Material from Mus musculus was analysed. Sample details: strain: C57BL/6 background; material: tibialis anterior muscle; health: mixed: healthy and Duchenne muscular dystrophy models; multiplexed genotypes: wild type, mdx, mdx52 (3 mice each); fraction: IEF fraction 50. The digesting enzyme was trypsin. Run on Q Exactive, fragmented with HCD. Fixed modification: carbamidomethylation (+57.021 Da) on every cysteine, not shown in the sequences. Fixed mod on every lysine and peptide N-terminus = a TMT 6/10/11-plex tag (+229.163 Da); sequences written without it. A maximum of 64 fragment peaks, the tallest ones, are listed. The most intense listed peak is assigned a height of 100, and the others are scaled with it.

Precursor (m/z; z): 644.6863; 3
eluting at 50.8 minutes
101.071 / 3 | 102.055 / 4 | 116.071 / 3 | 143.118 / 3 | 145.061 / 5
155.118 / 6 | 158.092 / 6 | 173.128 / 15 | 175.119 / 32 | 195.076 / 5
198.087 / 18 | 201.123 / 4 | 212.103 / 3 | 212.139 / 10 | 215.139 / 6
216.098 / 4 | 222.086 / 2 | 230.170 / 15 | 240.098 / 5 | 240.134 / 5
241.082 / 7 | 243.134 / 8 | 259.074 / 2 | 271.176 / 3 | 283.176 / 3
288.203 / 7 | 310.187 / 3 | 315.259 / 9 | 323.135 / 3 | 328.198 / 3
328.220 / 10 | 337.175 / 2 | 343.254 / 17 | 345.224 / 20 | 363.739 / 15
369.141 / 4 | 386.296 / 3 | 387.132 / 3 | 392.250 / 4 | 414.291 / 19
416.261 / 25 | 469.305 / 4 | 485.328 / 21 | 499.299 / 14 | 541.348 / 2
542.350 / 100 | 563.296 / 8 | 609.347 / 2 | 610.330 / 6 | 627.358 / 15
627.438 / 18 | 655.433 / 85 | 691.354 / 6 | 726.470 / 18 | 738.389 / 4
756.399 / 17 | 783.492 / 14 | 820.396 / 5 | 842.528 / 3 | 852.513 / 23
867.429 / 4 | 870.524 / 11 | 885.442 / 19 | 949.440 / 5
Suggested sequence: LAAGLAGSLEEQM[Oxidation]AGLR
Reliability: high, 99%
Alternative assignments: -
PTMs: oxidation on M13
Elemental formula: C79[13C]4H143N22[15N]O27S
Theoretical neutral mass: 1931.0349 Da
Precursor mass error: +1.1 ppm
Explained intensity: 83%
Backbone bonds with an ion: 16 of 16
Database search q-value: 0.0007
Neutral mass: 1931.037 Da
Residues whose order the peaks leave open: none
Ions assigned: 542.35 = b4+; 655.43 = b5+; 175.12 = y1+; 416.26 = y4+; 852.51 = b8-H2O+; 485.33 = b3+; 345.22 = y3+; 414.29 = b2+; 885.44 = y8-CH4SO+; 627.44 = a5+; 726.47 = b6+; 198.09 = AGS-H2O internal; 756.40 = y7-CH4SO+; 343.25 = b1+; 627.36 = y6-CH4SO+; 230.17 = tag ion; 173.13 = SL-CO internal; 499.30 = y5-CH4SO+; 783.49 = b7+; 870.52 = b8+; 315.26 = a1+; 243.13 = LE internal; 563.30 = y5+; 288.20 = y2+; 215.14 = LE-CO internal; 691.35 = y6+; 158.09 = y1-NH3+; 949.44 = y8+; 145.06 = GS internal; 820.40 = y7+; 216.10 = AGS internal; 201.12 = SL internal; 102.06 = immonium E; 842.53 = a8+; 271.18 = y2-NH3+; 328.20 = y3-NH3+; 101.07 = immonium Q; 386.30 = a2+